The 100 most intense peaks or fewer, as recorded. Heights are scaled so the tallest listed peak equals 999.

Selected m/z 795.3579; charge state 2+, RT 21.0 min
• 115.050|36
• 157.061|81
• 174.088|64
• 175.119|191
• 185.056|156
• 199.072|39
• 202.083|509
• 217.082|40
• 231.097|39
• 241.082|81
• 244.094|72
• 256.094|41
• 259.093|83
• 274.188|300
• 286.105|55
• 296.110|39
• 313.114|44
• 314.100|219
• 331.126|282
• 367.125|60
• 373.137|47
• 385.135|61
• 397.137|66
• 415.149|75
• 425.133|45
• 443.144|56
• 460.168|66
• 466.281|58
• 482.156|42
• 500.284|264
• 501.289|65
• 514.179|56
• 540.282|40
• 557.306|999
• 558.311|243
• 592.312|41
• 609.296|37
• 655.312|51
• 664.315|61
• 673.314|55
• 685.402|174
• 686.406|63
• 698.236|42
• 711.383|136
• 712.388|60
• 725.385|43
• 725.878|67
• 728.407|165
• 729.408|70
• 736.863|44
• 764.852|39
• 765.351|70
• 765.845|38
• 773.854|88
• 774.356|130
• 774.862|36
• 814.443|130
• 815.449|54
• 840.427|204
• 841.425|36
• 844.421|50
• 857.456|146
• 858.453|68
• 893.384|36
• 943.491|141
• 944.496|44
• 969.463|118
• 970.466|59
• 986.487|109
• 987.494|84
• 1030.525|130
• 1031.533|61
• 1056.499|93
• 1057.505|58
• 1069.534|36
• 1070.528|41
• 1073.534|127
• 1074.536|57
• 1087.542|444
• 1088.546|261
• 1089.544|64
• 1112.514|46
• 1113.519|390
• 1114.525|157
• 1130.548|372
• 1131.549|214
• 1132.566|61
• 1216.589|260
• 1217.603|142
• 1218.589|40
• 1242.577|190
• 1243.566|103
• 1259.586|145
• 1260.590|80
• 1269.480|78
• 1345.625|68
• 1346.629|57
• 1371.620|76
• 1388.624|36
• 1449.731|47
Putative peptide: SNEEGSEEK[Carbamyl]GPEVR [0.90]
Mods: carbamylation on K9
Molecular formula: C62H100N20O29
Explained intensity: 61%
Peaks accounted for:
174.088: a2
175.119: y1
185.056: b2-NH3
199.072: internal-SE-H2O
202.083: b2
217.082: internal-SE
231.097: internal-EE-CO
241.082: internal-EE-H2O
244.094: internal-NE
259.093: internal-EE
274.188: y2
313.114: b3-H2O
314.100: b3-NH3
331.126: b3
373.137: internal-NEE
443.144: b4-NH3
460.168: b4
500.284: y4
501.289: y4 isotope
540.282: y5-NH3
557.306: y5
558.311: y5 isotope
711.383: y6-NH3
712.388: y6-NH3 isotope
728.407: y6
729.408: y6 isotope
840.427: y7-NH3
841.425: y7-NH3 isotope
857.456: y7
858.453: y7 isotope
969.463: y8-NH3
970.466: y8-NH3 isotope
986.487: y8
987.494: y8 isotope
1056.499: y9-NH3
1057.505: y9-NH3 isotope
1073.534: y9
1074.536: y9 isotope
1113.519: y10-NH3
1114.525: y10-NH3 isotope
1130.548: y10
1131.549: y10 isotope
1259.586: y11
1260.590: y11 isotope
1388.624: y12

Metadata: organism=Homo sapiens. The sample: material: saliva. Digestion protease: trypsin. Note that the data were acquired on Q Exactive with HCD fragmentation.